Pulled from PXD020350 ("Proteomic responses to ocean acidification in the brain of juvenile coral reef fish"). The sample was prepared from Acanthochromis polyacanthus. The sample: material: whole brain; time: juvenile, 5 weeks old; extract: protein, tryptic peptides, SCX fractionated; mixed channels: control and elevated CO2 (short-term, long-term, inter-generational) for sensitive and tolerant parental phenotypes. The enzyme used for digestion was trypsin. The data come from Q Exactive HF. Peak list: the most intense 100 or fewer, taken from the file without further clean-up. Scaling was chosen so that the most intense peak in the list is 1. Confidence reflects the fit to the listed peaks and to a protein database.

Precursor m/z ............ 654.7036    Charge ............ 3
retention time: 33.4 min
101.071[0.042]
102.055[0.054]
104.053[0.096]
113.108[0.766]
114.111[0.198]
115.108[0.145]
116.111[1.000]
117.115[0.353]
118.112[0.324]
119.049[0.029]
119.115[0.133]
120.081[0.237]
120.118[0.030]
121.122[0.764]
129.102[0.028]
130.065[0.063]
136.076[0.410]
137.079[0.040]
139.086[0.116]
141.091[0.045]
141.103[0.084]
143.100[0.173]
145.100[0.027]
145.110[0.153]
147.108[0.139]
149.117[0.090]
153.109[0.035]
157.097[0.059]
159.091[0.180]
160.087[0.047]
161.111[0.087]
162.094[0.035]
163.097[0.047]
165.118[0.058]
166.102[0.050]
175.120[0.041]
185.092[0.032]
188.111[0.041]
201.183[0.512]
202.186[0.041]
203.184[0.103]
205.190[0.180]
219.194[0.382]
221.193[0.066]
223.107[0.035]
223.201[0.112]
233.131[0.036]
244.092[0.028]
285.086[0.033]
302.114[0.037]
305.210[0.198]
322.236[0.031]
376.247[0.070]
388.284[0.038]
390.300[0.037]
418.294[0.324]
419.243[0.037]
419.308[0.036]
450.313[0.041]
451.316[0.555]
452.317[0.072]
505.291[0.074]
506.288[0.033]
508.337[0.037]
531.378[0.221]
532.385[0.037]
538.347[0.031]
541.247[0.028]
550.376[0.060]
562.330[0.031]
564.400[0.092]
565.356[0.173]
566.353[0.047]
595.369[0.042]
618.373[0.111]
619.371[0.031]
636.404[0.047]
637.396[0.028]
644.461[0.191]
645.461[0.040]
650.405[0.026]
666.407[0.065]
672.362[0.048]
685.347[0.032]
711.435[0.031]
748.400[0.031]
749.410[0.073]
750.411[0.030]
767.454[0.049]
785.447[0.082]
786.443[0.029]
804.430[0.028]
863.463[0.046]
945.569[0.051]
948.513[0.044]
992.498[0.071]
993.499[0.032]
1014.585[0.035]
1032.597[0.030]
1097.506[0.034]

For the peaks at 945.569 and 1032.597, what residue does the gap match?
Between the peaks lies a gap of 87.028, matching serine (S), for which the residue mass is 87.032.

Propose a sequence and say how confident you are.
{"[iTRAQ8plex]-LIIWDSYTTNK[iTRAQ8plex]": 0.90}

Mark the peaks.
451.316 is y1 | 565.356 is y2 | 666.407 is y3 | 767.454 is y4 | 418.294 is b1 | 531.378 is b2 | 644.461 is b3 | 945.569 is b5 | 1032.597 is b6 | 1014.585 is b6-H2O | 390.300 is a1 | 136.076 is imm Y | 159.091 is imm W | 305.210 is whole tag | 113.108 is reporter ion | 114.111 is reporter ion | 115.108 is reporter ion | 116.111 is reporter ion | 117.115 is reporter ion | 118.112 is reporter ion | 119.115 is reporter ion | 120.118 is reporter ion | 121.122 is reporter ion | 137.079 is imm Y isotope | 452.317 is y1 isotope | 532.385 is b2 isotope | 645.461 is b3 isotope

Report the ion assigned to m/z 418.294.
What appears at m/z 418.294 is b1, namely the first residue (L), charge 1+.

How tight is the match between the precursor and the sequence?
The calculated m/z equals 654.7101; accordingly, the error equals -9.9 ppm.